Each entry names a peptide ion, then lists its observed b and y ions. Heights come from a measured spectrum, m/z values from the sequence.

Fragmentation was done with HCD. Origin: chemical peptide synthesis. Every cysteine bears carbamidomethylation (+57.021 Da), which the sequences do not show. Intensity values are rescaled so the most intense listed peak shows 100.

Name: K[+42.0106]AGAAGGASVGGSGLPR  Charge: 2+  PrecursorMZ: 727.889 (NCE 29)
<pre>
mz 175.119 abund 3 "y1"
mz 242.150 abund 32 "b2"
mz 272.172 abund 16 "y2"
mz 299.171 abund 43 "b3"
mz 357.182 abund 1 "b9 2+"
mz 370.208 abund 29 "b4"
mz 385.256 abund 1 "y3"
mz 441.246 abund 16 "b5"
mz 442.277 abund 4 "y4"
mz 498.267 abund 5 "b6"
mz 529.309 abund 3 "y5"
mz 543.289 abund 1 "y13 2+"
mz 555.289 abund 4 "b7"
mz 586.331 abund 6 "y6"
mz 607.318 abund 3 "y15 2+"
mz 626.326 abund 6 "b8"
mz 642.836 abund 2 "y16 2+"
mz 643.352 abund 37 "y7"
mz 713.358 abund 3 "b9"
mz 742.421 abund 14 "y8"
mz 829.453 abund 33 "y9"
mz 900.490 abund 13 "y10"
mz 957.511 abund 27 "y11"
mz 1014.533 abund 100 "y12"
mz 1085.570 abund 71 "y13"
mz 1156.607 abund 16 "y14"
mz 1183.607 abund 1 "b15"
mz 1213.628 abund 67 "y15"
mz 1284.666 abund 14 "y16"
</pre>

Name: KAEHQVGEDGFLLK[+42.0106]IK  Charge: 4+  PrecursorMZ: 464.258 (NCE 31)
<pre>
mz 147.113 abund 9 "y1"
mz 200.139 abund 2 "b2"
mz 260.197 abund 22 "y2"
mz 272.197 abund 8 "y4 2+"
mz 297.653 abund 3 "b5 2+"
mz 328.739 abund 6 "y5 2+"
mz 329.182 abund 2 "b3"
mz 347.188 abund 3 "b6 2+"
mz 375.698 abund 5 "b7 2+"
mz 430.302 abund 62 "y3"
mz 440.220 abund 12 "b8 2+"
mz 466.241 abund 7 "b4"
mz 497.733 abund 17 "b9 2+"
mz 526.244 abund 65 "b10 2+"
mz 543.386 abund 100 "y4"
mz 594.299 abund 7 "b5"
mz 599.778 abund 24 "b11 2+"
mz 656.320 abund 3 "b12 2+"
mz 656.471 abund 36 "y5"
mz 693.368 abund 10 "b6"
mz 750.389 abund 3 "b7"
mz 879.432 abund 3 "b8"
mz 994.459 abund 1 "b9"
mz 1051.480 abund 21 "b10"
mz 1198.549 abund 6 "b11"
</pre>

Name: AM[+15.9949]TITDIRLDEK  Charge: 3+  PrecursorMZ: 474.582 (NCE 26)
<pre>
mz 147.113 abund 7 "y1"
mz 219.080 abund 30 "b2"
mz 276.155 abund 40 "y2"
mz 320.127 abund 9 "b3"
mz 387.229 abund 100 "y6 2+"
mz 433.212 abund 3 "b4"
mz 444.743 abund 3 "y7 2+"
mz 495.267 abund 21 "y8 2+"
mz 504.266 abund 1 "y4"
mz 551.809 abund 22 "y9 2+"
mz 573.795 abund 2 "b10 2+"
mz 602.333 abund 98 "y10 2+"
mz 649.286 abund 2 "b6"
mz 675.850 abund 6 "y11 2+"
mz 773.452 abund 2 "y6"
mz 888.479 abund 2 "y7"
mz 989.526 abund 9 "y8"
</pre>

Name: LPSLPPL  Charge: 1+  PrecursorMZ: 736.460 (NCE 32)
<pre>
mz 211.144 abund 5 "b2"
mz 229.155 abund 22 "y2"
mz 298.176 abund 13 "b3"
mz 326.207 abund 100 "y3"
mz 411.260 abund 5 "b4"
mz 439.292 abund 2 "y4"
mz 508.313 abund 2 "b5"
mz 623.376 abund 1 "y6"
</pre>

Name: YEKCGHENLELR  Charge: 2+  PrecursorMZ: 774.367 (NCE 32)
<pre>
mz 175.119 abund 25 "y1"
mz 288.203 abund 64 "y2"
mz 293.113 abund 18 "b2"
mz 417.246 abund 12 "y3"
mz 455.741 abund 8 "y7 2+"
mz 530.330 abund 5 "y4"
mz 564.267 abund 32 "y9 2+"
mz 581.239 abund 22 "b4"
mz 628.314 abund 100 "y10 2+"
mz 630.769 abund 6 "b10 2+"
mz 638.260 abund 7 "b5"
mz 644.373 abund 29 "y5"
mz 692.836 abund 20 "y11 2+"
mz 773.415 abund 39 "y6"
mz 775.319 abund 13 "b6"
mz 904.362 abund 7 "b7"
mz 910.474 abund 41 "y7"
mz 967.496 abund 93 "y8"
mz 1018.405 abund 4 "b8"
mz 1127.526 abund 98 "y9"
mz 1131.489 abund 9 "b9"
mz 1255.621 abund 25 "y10"
mz 1260.531 abund 9 "b10"
mz 1373.615 abund 6 "b11"
mz 1384.664 abund 4 "y11"
</pre>

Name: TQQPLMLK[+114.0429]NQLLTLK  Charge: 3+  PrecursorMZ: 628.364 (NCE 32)
<pre>
mz 147.113 abund 37 "y1"
mz 230.114 abund 100 "b2"
mz 260.197 abund 25 "y2"
mz 358.172 abund 29 "b3"
mz 361.245 abund 46 "y3"
mz 474.329 abund 26 "y4"
mz 536.330 abund 11 "y8 2+"
mz 568.309 abund 15 "b5"
mz 587.413 abund 26 "y5"
mz 592.872 abund 17 "y9 2+"
mz 658.392 abund 15 "y10 2+"
mz 699.349 abund 9 "b6"
mz 714.934 abund 8 "y11 2+"
mz 715.471 abund 17 "y6"
mz 763.460 abund 78 "y12 2+"
mz 812.448 abund 14 "b13 2+"
mz 829.514 abund 65 "y7"
mz 1071.652 abund 39 "y8"
mz 1184.736 abund 27 "y9"
mz 1315.777 abund 18 "y10"
mz 1428.861 abund 5 "y11"
</pre>

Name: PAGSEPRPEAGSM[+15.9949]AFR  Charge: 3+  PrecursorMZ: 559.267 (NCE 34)
<pre>
mz 169.097 abund 23 "b2"
mz 175.119 abund 8 "y1"
mz 226.119 abund 8 "b3"
mz 313.151 abund 3 "b4"
mz 442.193 abund 5 "b5"
mz 617.803 abund 51 "y11 2+"
mz 682.325 abund 3 "y12 2+"
mz 725.841 abund 8 "y13 2+"
mz 754.352 abund 87 "y14 2+"
mz 755.350 abund 5 "y7"
mz 789.870 abund 100 "y15 2+"
mz 981.446 abund 5 "y9"
</pre>

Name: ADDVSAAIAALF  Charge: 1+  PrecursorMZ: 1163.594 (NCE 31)
<pre>
mz 302.098 abund 24 "b3"
mz 401.167 abund 16 "b4"
mz 488.199 abund 11 "b5"
mz 559.236 abund 100 "b6"
mz 630.273 abund 62 "b7"
mz 743.357 abund 61 "b8"
mz 814.394 abund 48 "b9"
mz 885.431 abund 10 "b10"
</pre>

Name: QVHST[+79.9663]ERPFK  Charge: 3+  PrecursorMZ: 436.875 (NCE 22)
<pre>
mz 147.113 abund 18 "y1"
mz 228.134 abund 15 "b2"
mz 274.171 abund 14 "y4 2+"
mz 338.692 abund 88 "y5 2+"
mz 365.193 abund 12 "b3"
mz 391.234 abund 18 "y3"
mz 472.716 abund 26 "y7 2+"
mz 541.245 abund 100 "y8 2+"
mz 581.756 abund 14 "b9 2+"
mz 590.779 abund 16 "y9 2+"
mz 633.239 abund 4 "b5"
</pre>

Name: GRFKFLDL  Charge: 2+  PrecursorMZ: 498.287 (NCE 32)
<pre>
mz 132.102 abund 30 "y1"
mz 214.130 abund 14 "b2"
mz 245.150 abund 2 "b4 2+"
mz 247.129 abund 79 "y2"
mz 318.192 abund 1 "y5 2+"
mz 318.684 abund 30 "b5 2+"
mz 360.213 abund 6 "y3"
mz 375.227 abund 64 "b6 2+"
mz 432.740 abund 100 "b7 2+"
mz 489.293 abund 76 "b4"
mz 635.376 abund 6 "y5"
mz 636.362 abund 68 "b5"
mz 749.446 abund 62 "b6"
mz 782.445 abund 3 "y6"
mz 864.473 abund 28 "b7"
</pre>